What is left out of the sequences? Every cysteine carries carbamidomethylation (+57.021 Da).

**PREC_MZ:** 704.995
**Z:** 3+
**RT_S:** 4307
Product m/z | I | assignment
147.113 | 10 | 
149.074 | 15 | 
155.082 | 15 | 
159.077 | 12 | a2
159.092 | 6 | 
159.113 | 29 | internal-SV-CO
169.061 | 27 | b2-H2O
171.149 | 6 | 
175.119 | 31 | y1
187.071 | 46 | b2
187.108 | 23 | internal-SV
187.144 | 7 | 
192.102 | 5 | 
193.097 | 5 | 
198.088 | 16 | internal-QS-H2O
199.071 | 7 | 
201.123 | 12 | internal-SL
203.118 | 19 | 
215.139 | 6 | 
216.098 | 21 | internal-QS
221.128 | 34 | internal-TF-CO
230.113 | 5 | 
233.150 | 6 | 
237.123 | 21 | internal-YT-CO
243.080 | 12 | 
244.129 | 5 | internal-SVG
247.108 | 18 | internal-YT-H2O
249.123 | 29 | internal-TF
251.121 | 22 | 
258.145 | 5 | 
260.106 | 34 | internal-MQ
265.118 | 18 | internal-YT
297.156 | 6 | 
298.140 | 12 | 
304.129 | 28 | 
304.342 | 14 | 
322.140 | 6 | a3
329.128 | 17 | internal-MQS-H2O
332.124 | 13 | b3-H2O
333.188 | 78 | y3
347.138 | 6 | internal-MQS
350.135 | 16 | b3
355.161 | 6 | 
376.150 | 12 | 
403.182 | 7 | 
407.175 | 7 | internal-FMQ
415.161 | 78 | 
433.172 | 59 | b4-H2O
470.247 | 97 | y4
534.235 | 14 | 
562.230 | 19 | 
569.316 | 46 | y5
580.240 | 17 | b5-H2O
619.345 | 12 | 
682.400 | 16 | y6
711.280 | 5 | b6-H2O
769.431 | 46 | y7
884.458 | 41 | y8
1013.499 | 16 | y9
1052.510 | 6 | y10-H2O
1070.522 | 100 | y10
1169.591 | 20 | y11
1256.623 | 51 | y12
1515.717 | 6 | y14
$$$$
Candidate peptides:
  EGYTFMQSVGEDSLVHGTR: very strong
Matched intensity: 74% | Bond coverage: 14 of 18 | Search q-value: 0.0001

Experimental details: Protein digestion was performed with trypsin. Source instrument: Q Exactive.